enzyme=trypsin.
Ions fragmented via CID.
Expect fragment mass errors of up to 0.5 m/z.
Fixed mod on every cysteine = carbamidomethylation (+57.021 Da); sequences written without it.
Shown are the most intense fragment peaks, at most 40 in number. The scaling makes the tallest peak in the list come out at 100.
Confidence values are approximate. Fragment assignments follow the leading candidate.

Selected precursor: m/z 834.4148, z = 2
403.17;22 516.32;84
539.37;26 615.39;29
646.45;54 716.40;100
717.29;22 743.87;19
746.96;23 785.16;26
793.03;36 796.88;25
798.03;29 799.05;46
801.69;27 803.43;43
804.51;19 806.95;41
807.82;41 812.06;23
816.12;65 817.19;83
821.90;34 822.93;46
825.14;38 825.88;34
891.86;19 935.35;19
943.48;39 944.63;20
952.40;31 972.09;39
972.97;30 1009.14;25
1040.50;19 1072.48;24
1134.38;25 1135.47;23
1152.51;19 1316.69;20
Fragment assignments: [(403.17, "y3"), (516.32, "y4"), (615.39, "y5"), (716.40, "y6"), (943.48, "y8"), (1072.48, "y9"), (1316.69, "y11"), (952.40, "b8"), (1152.51, "b10"), (935.35, "b8-NH3"), (825.14, "precursor-H2O(2+)"), (717.29, "y6 13C"), (944.63, "y8 13C")]
Call: FGFDEENITVLLDR (99%)
Modified residues: none
Molecular formula: C75H114N18O25
Calculated mass: 1666.8203 Da
Matched intensity: 34%
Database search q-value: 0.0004
Observed mass: 1666.815 Da
Residues whose order the peaks leave open: F1-F3, D4-E5, N7-I8, L12-R14